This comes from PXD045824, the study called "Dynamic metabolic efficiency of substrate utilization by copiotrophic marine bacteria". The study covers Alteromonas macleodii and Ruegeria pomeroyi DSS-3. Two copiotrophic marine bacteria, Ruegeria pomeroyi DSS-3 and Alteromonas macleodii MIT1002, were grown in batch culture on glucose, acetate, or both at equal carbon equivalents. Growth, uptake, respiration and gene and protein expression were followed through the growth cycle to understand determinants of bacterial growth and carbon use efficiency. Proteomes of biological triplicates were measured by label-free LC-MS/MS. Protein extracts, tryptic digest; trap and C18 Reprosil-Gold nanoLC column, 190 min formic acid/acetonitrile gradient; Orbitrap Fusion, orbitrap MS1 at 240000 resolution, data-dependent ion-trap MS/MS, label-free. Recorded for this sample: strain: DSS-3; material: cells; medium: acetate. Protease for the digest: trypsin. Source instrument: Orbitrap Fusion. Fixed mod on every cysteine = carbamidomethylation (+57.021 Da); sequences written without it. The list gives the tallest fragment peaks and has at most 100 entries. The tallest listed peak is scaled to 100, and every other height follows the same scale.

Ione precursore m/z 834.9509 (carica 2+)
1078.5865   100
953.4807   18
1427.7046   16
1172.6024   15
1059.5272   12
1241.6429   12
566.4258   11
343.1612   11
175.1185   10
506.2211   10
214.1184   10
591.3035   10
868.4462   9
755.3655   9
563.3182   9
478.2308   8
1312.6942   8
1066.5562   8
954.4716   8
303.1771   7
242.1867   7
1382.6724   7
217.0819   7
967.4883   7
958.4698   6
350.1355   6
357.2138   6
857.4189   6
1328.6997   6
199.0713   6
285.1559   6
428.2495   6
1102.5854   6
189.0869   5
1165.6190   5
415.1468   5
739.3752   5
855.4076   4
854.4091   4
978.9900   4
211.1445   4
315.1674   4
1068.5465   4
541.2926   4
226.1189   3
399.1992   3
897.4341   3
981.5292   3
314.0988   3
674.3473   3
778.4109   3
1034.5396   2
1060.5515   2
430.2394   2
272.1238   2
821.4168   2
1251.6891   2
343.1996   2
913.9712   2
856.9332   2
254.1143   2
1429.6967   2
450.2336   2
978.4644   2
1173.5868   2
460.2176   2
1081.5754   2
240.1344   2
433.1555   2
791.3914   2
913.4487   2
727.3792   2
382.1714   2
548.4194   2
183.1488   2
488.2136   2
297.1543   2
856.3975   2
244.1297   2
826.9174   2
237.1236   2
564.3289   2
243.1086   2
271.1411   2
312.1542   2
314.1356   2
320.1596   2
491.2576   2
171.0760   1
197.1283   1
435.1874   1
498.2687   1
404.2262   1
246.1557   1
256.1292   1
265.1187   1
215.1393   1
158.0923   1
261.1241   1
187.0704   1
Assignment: LKDAYPILYTSATGR
Confidence: 0.98
Alternative assignments: n/a
Mods: none
Theoretical neutral mass: 1667.8883 Da
Intensity explained: 44%
Bonds covered: 11 of 14
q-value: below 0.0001
Protein match: Glycine dehydrogenase (decarboxylating) (gcvP, Q5LLG8)
Residues: 785-799
Protein's organism: Ruegeria pomeroyi
Observed mass: 1667.887 Da
Stretches of unproven order: Y9-T10, A12-G14
Ions assigned:
y1	175.12
y4	404.23
y5	491.26
y7	755.37
y8	868.45
y9	981.53
y10	1078.59
y11	1241.64
y12	1312.69
y13	1427.70
y14^2	778.41
b2	242.19
b3	357.21
b4	428.25
b5	591.30
y1-17	158.09
b9-17	1060.55
b14-17^2	739.38
a5	563.32
internal KDA	315.17
internal DAY	350.14
internal KDAY	478.23
Probable co-eluting peptide: AAAAGCVVIDNSSLYR (2+, m/z 833.91): b3 214.12, b4 285.16, y8 967.49, y9 1066.56, y10 1165.62, y12 1382.67